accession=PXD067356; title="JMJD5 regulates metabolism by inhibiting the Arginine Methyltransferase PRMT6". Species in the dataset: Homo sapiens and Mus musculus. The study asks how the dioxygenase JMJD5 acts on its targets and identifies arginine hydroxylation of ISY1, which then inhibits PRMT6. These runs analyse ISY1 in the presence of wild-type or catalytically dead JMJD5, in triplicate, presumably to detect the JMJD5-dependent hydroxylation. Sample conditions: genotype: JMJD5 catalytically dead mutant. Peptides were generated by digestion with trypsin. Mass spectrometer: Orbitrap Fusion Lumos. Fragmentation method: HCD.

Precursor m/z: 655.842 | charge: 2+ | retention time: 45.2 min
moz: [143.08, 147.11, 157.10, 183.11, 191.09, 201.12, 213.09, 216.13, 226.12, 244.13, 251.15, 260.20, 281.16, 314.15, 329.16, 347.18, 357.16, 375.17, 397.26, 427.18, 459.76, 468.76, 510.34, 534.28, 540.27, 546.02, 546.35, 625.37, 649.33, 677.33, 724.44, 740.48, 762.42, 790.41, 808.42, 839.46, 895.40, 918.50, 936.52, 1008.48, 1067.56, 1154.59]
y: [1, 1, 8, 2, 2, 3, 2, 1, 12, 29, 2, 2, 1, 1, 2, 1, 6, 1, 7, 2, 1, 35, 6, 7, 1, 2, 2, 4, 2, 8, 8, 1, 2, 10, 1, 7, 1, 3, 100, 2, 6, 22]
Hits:
  [Carbamyl]-ISMPDVDLHLK	low
  [Carbamyl]-ISMPDVDLHIK	low
Observed mass: 1309.669 Da
Marked peaks, taking the likeliest candidate: 147.11 (y1); 260.20 (y2); 397.26 (y3); 510.34 (y4); 625.37 (y5); 724.44 (y6); 839.46 (y7); 936.52 (y8); 468.76 (y8^2); 1067.56 (y9); 534.28 (y9^2); 1154.59 (y10); 157.10 (b1); 244.13 (b2); 375.17 (b3); 918.50 (y8-18); 459.76 (y8-18^2); 226.12 (b2-18); 357.16 (b3-18); 216.13 (a2); 347.18 (a3); 213.09 (int(PD)); 251.15 (int(LH)); 427.18 (int(PDVD)); 540.27 (int(PDVDL)); 677.33 (int(PDVDLH))